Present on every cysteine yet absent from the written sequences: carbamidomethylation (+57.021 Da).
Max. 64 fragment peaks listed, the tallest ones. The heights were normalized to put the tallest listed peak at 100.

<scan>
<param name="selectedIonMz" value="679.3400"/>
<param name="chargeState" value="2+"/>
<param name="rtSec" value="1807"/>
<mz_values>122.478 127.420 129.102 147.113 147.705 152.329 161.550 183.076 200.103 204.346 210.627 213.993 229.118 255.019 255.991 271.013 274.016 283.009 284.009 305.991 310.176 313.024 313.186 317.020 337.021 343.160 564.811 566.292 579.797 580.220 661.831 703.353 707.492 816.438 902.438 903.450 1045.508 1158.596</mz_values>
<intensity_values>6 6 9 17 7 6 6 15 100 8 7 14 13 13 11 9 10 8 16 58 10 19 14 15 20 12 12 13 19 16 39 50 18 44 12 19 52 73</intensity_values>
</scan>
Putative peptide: AQLNDIHQQYK
Conf.: 0.90
Other candidates: none close
Modified residues: none | Chemical formula: C59H92N18O19 | Monoisotopic mass: 1356.6786 Da | Mass error: -9.7 ppm | Matched intensity: 55% | Bond coverage: 7 of 10 | Protein match: Coiled-coil domain-containing protein 134 (CCDC134, Q9H6E4) | Position in protein: 54-64 | Protein's organism: Homo sapiens | Order not shown by the fragments: A1-Q2, N4-D5
Explained peaks:
- 129.10: y1-H2O
- 147.11: y1
- 183.08: b2-NH3
- 200.10: b2
- 229.12: internal DI
- 310.18: y2
- 313.19: b3
- 343.16: internal LND
- 566.29: y4
- 579.80: y9²⁺
- 703.35: y5
- 816.44: y6
- 1045.51: y8
- 1158.60: y9

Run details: The sample derives from Homo sapiens. Spectra were acquired by HCD fragmentation.